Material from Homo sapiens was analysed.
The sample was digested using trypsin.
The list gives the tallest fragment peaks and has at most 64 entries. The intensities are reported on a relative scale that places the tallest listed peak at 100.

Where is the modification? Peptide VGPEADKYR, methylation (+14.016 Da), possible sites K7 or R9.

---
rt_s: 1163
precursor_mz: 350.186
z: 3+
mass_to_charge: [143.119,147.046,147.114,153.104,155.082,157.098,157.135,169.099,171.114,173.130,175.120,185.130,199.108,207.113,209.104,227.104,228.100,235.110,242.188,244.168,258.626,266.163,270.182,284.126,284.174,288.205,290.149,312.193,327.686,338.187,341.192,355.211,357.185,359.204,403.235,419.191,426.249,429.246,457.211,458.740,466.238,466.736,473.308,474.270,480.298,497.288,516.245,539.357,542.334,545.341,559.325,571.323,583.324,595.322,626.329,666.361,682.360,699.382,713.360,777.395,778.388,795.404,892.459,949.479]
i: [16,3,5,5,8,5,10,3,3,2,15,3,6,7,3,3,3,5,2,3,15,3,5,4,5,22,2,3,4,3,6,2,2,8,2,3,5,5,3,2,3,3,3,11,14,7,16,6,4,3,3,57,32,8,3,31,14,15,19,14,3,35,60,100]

The modified site is K7, giving VGPEADK[+14.0157]YR. For y1 at 175.120 and y2 at 338.187, K7 gives a match and placement on R9 gives none.

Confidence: probable
Fragment ions: 155.082 internal GP, 157.098 b2, 175.120 y1, 199.108 internal PE-CO, 227.104 internal PE, 284.126 internal GPE, 338.187 y2, 466.238 y8-H2O^2, 466.736 y8-H2O^2 13C, 480.298 y3, 595.322 y4, 666.361 y5, 777.395 y6-H2O, 795.404 y6, 892.459 y7, 949.479 y8